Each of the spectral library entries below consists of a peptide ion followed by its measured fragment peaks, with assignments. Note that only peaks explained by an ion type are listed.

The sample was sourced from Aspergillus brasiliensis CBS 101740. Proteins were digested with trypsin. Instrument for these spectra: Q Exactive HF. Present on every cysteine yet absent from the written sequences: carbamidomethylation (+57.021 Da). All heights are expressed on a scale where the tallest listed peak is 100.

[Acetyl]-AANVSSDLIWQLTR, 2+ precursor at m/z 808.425
175.12 9.53 (y1)
185.09 21.47 (b2)
186.09 41.85 (internal-AN)
276.17 8.81 (y2)
299.13 58.06 (b3)
389.25 10.44 (y3)
398.20 31.18 (b4)
485.23 10.90 (b5)
517.31 16.80 (y4)
669.29 5.87 (b7-H2O)
703.39 43.51 (y5)
816.46 19.02 (y6)
929.55 22.63 (y7)
1044.58 14.31 (y8)
1131.61 29.49 (y9)
1218.65 100.00 (y10)
1317.72 14.83 (y11)
Certainty: 99%